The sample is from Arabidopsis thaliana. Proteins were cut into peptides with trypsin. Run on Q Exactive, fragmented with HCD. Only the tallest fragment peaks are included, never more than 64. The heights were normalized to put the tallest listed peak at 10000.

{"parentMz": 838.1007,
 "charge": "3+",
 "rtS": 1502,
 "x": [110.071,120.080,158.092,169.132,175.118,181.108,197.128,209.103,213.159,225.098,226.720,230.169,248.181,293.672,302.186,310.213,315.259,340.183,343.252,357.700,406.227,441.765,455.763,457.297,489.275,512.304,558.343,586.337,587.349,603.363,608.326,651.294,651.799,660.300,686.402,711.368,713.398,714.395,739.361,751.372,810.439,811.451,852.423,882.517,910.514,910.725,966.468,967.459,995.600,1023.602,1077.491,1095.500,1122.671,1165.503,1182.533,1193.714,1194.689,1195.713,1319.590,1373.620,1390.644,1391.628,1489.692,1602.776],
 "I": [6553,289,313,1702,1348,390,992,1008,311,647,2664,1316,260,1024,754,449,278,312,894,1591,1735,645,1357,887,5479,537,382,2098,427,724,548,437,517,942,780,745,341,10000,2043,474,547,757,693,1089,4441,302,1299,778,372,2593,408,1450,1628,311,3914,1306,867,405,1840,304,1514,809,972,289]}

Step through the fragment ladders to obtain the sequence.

Taking the precursor at m/z 838.1007 with its charge of 3+, we get a neutral mass of 2511.280 Da.

y ions: C-terminus first, starting mass water plus a proton (19.018):
y1 175.118: +156.100 = R
y 489.275: +314.157 = possibly Q + W
y 751.372: +262.097 = possibly D + F, or M + M
y 852.423: +101.051 = T
y 966.468: +114.045 = N
y 1095.500: +129.032 = E
y 1182.533: +87.033 = S
y 1319.590: +137.057 = H
y 1390.644: +71.054 = A
From the last y ion to the whole peptide (MH+): 1121.64 = an unread stretch

b series, N-terminal residue first, counted from a proton (1.007):
b1 343.252: +342.245 = L/I with the terminal +229.16
b2 457.297: +114.045 = N
b3 586.337: +129.040 = E
b4 714.395: +128.058 = Q
b5 811.451: +97.056 = P
b6 910.514: +99.063 = V
b7 1023.602: +113.088 = L/I
b8 1122.671: +99.069 = V
b9 1193.714: +71.043 = A

That gives (+229.16)-LNEQPVLVAHSENT[262.097][314.157]R; these steps do not settle the rest. L = Leu or Ile.

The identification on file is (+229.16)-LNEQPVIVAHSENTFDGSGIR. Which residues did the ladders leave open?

FD accounts for the 262.097 gap (calc. 262.095).
GSGI accounts for the 314.157 gap (calc. 314.159).
Peptide mass: 2511.292 Da (calculated).

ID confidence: 0.99
Assigned peaks: imm. H = 110.07; imm. F = 120.08; y1-NH3 = 158.09; internal PV-CO = 169.13; y1 = 175.12; internal AH-CO = 181.11; internal PV = 197.13; internal AH = 209.10; internal VI = 213.16; internal HS = 225.10; cleaved tag = 230.17; internal PVI = 310.21; a1 = 315.26; b1 = 343.25; b2 = 457.30; y5 = 489.28; a3 = 558.34; b3 = 586.34; b3 isotope = 587.35; y12-H2O++ = 651.29; y12-H2O++ isotope = 651.80; y12++ = 660.30; a4 = 686.40; b4 = 714.40; y7 = 751.37; b5 = 811.45; y8 = 852.42; a6 = 882.52; b6 = 910.51; y9 = 966.47; y9 isotope = 967.46; a7 = 995.60; b7 = 1023.60; y10-H2O = 1077.49; y10 = 1095.50; b8 = 1122.67; y11-NH3 = 1165.50; y11 = 1182.53; b9 = 1193.71; y12 = 1319.59; y13-NH3 = 1373.62; y13 = 1390.64; y13 isotope = 1391.63; y14 = 1489.69; y15 = 1602.78